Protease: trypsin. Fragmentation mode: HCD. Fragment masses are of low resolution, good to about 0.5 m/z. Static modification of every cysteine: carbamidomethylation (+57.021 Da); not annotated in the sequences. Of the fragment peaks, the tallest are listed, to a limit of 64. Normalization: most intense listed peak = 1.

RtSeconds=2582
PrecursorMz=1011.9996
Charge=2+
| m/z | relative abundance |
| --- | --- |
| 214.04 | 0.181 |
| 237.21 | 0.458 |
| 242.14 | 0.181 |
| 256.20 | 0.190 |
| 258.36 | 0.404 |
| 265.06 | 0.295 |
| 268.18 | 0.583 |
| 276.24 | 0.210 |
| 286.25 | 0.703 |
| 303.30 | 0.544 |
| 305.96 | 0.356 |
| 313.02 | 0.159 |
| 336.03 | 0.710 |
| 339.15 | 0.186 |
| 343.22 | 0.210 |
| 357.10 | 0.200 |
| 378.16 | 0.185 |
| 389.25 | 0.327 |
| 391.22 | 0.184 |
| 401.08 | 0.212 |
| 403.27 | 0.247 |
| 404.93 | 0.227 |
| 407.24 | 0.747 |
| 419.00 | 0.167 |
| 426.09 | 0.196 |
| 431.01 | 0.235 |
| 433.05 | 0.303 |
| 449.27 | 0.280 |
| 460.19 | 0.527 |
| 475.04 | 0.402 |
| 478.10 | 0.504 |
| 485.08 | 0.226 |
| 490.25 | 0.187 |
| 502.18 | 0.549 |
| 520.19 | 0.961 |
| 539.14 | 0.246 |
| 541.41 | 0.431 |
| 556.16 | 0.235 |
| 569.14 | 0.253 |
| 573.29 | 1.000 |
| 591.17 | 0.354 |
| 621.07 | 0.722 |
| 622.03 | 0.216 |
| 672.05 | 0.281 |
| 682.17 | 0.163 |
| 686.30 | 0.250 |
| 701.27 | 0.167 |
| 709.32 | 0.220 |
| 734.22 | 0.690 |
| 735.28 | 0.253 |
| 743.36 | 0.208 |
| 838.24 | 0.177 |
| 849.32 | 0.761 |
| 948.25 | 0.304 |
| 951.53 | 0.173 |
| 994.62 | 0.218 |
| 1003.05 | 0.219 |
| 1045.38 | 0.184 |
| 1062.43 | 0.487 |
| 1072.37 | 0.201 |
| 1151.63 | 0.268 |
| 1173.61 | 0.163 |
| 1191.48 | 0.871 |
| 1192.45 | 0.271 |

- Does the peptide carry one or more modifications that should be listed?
  No, nothing to report.

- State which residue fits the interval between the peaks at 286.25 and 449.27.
  That is a gap of 163.02, so it matches tyrosine (Y) (residue mass 163.06).

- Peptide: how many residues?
  18 residues long.

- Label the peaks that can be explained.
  {"y2+": 276.24, "y3+": 404.93, "y5+": 621.07, "y6+": 734.22, "y7+": 849.32, "y8+": 948.25, "y9+": 1062.43, "y10+": 1191.48, "b3+": 286.25, "b4+": 449.27, "b6+": 591.17, "y9-NH3+": 1045.38, "b3-H2O+": 268.18, "b4-H2O+": 431.01, "b6-H2O+": 573.29, "b7-H2O+": 686.30, "y4+ or b5+": 520.19, "parent-H2O++": 1003.05, "y5+ iso1": 622.03, "y6+ iso1": 735.28, "y10+ iso1": 1192.45}

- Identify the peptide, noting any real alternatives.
  AITYAALQENVDLTDEEK
Probability correct: 99%

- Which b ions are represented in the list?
  b3, b4 and b6.

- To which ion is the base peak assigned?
  Assignment for m/z 573.29: b6-H2O+, i.e. the first 6 residues (AITYAA), charge 1+ after loss of water.

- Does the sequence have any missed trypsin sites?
  No, none.

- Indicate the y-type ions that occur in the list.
  y2, y3, y5, y6, y7, y8, y9 and y10.